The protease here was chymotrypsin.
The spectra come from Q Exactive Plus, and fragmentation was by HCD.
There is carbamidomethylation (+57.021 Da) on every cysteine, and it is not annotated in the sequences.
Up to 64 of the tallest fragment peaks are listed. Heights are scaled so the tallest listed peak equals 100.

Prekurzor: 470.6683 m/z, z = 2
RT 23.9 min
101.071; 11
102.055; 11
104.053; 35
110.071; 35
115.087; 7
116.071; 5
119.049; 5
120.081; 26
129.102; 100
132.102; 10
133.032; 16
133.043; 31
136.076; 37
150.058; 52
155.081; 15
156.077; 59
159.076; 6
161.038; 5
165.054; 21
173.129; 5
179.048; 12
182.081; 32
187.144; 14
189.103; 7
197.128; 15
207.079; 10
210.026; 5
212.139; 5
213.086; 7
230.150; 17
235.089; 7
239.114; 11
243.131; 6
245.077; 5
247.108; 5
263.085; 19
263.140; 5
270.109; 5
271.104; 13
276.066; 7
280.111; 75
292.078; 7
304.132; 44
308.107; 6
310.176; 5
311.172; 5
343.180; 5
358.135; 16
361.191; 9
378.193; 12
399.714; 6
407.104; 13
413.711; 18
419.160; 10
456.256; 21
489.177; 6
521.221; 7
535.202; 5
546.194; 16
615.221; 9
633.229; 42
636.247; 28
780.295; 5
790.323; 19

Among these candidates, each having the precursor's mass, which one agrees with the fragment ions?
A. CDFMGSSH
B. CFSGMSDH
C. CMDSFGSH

B. The b and y ions that match come to 3 for A, 8 for B and 4 for C.

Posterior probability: 99%
Ion assignments: 104.053 is immonium M, 110.071 is immonium H, 120.081 is immonium F, 133.043 is a1, 156.077 is y1, 271.104 is y2, 280.111 is a2, 308.107 is b2, 358.135 is y3, 489.177 is y4, 546.194 is y5, 615.221 is y6-H2O, 633.229 is y6, 780.295 is y7